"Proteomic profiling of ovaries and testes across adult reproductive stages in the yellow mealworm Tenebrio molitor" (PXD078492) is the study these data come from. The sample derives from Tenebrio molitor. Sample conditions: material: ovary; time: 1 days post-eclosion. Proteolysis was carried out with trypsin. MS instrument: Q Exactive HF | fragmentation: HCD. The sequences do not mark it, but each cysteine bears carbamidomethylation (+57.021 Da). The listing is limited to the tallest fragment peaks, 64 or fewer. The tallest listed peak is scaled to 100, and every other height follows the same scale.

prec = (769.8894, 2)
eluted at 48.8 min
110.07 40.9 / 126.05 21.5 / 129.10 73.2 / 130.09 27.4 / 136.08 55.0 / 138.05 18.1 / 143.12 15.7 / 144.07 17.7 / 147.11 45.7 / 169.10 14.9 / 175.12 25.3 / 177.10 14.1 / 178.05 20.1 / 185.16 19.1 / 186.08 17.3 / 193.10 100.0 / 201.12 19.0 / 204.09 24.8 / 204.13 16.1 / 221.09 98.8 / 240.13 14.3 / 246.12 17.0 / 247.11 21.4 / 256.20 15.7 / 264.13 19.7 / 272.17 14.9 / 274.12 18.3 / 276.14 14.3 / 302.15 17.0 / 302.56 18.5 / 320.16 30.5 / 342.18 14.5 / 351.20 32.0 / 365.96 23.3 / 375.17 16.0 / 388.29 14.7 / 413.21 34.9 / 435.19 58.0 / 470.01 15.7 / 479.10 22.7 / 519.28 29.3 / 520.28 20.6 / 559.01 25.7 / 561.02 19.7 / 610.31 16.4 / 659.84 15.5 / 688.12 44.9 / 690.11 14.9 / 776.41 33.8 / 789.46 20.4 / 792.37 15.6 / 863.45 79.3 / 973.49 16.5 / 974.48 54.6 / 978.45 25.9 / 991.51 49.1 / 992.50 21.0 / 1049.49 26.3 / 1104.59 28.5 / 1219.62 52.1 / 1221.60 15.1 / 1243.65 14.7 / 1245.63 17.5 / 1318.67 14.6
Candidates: {"GYVDIQSGSEDKLK": "99%"}
Modified residues: none
Formula: C66H107N17O25
Calculated mass: 1537.7624 Da
Precursor mass error: +1.2 ppm
Intensity explained: 49%
Bond coverage: 8 of 13
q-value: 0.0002
From protein: Cathepsin L (GEV33_001815, A0A8J6HW89)
Species: Tenebrio molitor
Neutral mass: 1537.764 Da
Order not shown by the fragments: G1-Y2, G8-D11, K12-L13
What each peak is:
y1-H2O	129.10
y1-NH3	130.09
immonium Y	136.08
y1	147.11
a2	193.10
b2	221.09
b3-H2O	302.15
b3	320.16
y3	388.29
b4	435.19
y11(2+)	610.31
y12(2+)	659.84
y7	776.41
y8	863.45
y9-H2O	973.49
y9-NH3	974.48
y9	991.51
y10	1104.59
y11	1219.62
y12	1318.67